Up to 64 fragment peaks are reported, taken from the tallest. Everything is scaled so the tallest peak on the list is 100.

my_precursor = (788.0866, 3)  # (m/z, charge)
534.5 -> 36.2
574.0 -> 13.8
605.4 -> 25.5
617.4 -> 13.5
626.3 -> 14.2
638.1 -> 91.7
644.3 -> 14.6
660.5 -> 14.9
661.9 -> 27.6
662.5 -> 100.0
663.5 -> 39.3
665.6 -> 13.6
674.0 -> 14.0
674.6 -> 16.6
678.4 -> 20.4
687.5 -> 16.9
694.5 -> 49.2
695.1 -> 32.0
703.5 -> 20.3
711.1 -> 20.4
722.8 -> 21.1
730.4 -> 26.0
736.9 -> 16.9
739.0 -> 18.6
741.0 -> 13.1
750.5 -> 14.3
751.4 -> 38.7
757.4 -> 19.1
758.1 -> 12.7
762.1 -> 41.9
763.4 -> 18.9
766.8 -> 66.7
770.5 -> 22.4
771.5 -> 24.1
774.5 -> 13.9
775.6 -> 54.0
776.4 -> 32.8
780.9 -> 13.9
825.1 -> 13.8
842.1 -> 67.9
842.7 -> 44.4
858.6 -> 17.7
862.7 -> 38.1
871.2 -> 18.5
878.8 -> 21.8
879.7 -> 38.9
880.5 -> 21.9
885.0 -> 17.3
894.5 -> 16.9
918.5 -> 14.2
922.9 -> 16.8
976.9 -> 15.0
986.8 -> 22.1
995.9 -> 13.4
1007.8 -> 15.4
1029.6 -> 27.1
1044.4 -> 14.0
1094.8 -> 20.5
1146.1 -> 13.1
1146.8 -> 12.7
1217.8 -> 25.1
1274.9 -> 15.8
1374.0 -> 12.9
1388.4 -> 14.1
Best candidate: VSGEM(+15.99)LESALIAGLISIGAEVMR
Probability: 99%
Competing matches: none
Modified residues: oxidation on M5 | Formula: C101H176N26O34S2 | Calculated mass: 2361.2284 Da | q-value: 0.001 | Protein's organism: Staphylococcus aureus | Measured neutral mass: 2361.238 Da | Residues whose order the peaks leave open: V1-E4, M5-L10, E20-M22
Ions assigned: 534.5: y4 | 605.4: y5 | 662.5: y6 | 775.6: y7 | 862.7: y8 | 665.6: y13^2+ | 995.9: y19^2+ | 1146.8: b11 | 1217.8: b12 | 1274.9: b13 | 638.1: b13^2+ | 694.5: b14^2+ | 751.4: b15^2+ | 879.7: b18^2+ | 1094.8: b22^2+ | 842.1: b17-H2O^2+ | 663.5: y6 iso1 | 776.4: y7 iso1

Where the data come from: The sample analysed here came from Staphylococcus aureus subsp. aureus str. Newman. Recorded for this sample: strain: Newman; material: cells; medium: chemically defined medium without methionine; treatment: methionine addition after methionine deprivation; dose: 10 mM methionine; time: 60 min after methionine addition; method: Orbitrap Elite, label-free. Peptides were produced with trypsin as the protease. Frag. method: CID. Fragments were measured at unit resolution, so match them within 0.5 m/z.